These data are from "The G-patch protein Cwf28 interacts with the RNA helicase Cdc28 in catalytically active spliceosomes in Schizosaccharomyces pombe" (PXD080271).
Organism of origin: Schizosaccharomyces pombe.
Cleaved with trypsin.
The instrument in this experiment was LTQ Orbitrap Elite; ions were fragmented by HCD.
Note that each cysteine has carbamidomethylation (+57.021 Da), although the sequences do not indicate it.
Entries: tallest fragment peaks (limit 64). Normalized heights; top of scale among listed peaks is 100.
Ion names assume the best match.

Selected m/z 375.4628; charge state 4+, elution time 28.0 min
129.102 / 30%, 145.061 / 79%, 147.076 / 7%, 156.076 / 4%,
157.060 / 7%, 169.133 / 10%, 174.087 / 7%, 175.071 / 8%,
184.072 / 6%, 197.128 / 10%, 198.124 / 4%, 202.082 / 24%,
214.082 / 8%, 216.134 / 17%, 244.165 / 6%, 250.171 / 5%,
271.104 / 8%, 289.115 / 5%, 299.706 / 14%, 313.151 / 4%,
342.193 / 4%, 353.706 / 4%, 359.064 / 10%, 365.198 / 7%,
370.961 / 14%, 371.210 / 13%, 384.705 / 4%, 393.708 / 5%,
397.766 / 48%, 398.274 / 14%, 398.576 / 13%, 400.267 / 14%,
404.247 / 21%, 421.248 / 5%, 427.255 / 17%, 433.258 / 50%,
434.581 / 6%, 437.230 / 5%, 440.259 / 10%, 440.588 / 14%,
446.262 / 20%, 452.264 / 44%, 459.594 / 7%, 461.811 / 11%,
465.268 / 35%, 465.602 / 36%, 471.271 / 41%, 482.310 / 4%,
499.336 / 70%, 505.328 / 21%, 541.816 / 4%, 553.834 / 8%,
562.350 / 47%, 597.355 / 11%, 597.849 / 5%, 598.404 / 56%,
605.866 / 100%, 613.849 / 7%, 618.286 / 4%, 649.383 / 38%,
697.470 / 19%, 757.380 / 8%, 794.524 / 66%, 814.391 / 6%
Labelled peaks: y2 +PK (244.165); y3 +R (400.267); y4 +V (499.336); y4++ (250.171); y5 +V (598.404); y5++ (299.706); y6 +V (697.470); y7 +P (794.524); y7++ (397.766); y8++ +K (461.811); y9++ +S (505.328); y10++ +N (562.350); y11++ +S (605.866); y11+++ (404.247); y12++ +S (649.383); y12+++ (433.258); y13+++ +G (452.264); y14+++ +G (471.271); y14++++ (353.706); b2 +SG (145.061); b3 +G (202.082); b4 +S (289.115); y1-H2O (129.102); y4-NH3 (482.310); y10-NH3++ (553.834); y11-NH3++ (597.355); b3-H2O (184.072); b4-H2O (271.104); a3 (174.087); parent-H2O++++ (370.961); parent-NH3++++ (371.210); int. SS-CO (147.076); int. SS-H2O (157.060); int. PV-CO (169.133); int. SS (175.071); int. PV (197.128); int. SK-H2O (198.124); int. SK (216.134)
Best match: SGGSSNSKPVVVRPK (prob. 99%)
Formula: C63H111N21O21 | Mass error: -2.8 ppm | Explained intensity: 78% | Protein match: Peptidylprolyl isomerase cyp7 (cyp7, O42941) | Taxon: Schizosaccharomyces pombe